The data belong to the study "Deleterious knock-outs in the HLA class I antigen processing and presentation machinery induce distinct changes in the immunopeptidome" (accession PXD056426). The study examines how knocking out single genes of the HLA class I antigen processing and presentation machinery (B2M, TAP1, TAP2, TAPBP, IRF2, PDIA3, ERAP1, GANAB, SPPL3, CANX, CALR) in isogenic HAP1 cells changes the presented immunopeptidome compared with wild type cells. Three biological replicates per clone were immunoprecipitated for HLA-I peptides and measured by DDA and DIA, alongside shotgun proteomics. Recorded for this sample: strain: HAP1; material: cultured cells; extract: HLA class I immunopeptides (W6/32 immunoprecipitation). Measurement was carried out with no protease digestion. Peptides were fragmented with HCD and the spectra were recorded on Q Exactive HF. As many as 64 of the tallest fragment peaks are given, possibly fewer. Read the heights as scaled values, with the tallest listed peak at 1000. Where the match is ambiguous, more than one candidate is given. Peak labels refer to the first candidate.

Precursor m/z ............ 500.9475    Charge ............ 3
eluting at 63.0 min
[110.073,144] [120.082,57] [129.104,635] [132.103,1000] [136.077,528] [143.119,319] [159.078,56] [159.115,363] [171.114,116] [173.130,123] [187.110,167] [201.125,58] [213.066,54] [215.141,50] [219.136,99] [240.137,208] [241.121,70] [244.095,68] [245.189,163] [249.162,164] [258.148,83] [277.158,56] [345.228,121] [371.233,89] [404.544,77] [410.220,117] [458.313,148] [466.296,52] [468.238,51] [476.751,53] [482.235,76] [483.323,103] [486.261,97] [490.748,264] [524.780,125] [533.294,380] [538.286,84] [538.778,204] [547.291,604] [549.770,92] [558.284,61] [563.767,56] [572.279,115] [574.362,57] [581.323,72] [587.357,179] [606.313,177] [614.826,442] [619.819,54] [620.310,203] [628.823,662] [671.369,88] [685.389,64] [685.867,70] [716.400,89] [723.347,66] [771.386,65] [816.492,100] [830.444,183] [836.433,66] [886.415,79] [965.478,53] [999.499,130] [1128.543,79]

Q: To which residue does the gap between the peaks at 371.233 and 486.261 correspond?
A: gap=115.028; residue=aspartate (D); residue mass=115.027

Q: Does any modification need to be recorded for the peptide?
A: Modifications to report: none.

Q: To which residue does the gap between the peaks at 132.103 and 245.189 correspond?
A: The interval measures 113.086 and matches leucine or isoleucine (L/I), residue mass 113.084.

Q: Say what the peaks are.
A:
| m/z | ion |
|---|---|
| 132.103 | y1 +L |
| 245.189 | y2 +I |
| 258.148 | b2 +KE |
| 371.233 | b3 +I |
| 486.261 | b4 +D |
| 490.748 | b8^2+ |
| 547.291 | b9^2+ +L |
| 628.823 | b10^2+ +Y |
| 240.137 | b2-H2O |
| 241.121 | b2-NH3 |
| 482.235 | b8-NH3^2+ |
| 538.286 | b9-H2O^2+ |
| 538.778 | b9-NH3^2+ |
| 619.819 | b10-H2O^2+ |
| 620.310 | b10-NH3^2+ |
| 249.162 | internal LY-CO |
| 277.158 | internal LY |
| 110.073 | imm. H |
| 136.077 | imm. Y |

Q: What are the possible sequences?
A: KEIDKNDHLYIL [99%]
Probably co-isolated: GLNEEIARV (2+), giving b2 171.114, y3 345.228, y4 458.313, y5 587.357, y6 716.400, y7 830.444